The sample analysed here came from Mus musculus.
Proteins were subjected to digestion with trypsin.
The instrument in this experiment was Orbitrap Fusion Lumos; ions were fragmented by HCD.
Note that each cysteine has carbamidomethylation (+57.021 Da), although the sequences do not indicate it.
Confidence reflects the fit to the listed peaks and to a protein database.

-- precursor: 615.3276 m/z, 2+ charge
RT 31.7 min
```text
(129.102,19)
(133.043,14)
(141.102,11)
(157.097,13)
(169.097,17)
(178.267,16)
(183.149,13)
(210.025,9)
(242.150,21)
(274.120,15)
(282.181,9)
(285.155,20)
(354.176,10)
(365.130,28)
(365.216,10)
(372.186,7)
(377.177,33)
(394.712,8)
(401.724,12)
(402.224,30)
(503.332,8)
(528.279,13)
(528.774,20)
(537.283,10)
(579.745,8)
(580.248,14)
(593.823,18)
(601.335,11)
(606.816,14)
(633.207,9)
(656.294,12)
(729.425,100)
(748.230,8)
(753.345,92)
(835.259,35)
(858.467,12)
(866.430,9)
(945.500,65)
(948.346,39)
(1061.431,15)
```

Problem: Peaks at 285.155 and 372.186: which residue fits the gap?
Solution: A residue mass of 87.032, that of serine (S), matches the observed gap of 87.031.

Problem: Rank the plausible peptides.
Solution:
  [Carbamyl]-LQSEPESIRK [0.90]

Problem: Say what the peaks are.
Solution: 129.102 (a1), 157.097 (b1), 285.155 (b2), 354.176 (b3-H2O), 365.216 (y6^2), 372.186 (b3), 503.332 (y4), 528.279 (y9-H2O^2), 528.774 (y9-NH3^2), 537.283 (y9^2), 606.816 (p-NH3^2), 729.425 (y6), 858.467 (y7), 945.500 (y8)

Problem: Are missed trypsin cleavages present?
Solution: 1 found, after R9.

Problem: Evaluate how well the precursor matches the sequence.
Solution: Since the calculated m/z is 615.3279, the error works out to -0.4 ppm.

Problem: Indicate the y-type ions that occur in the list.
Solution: y4, y6, y7, y8 and y9.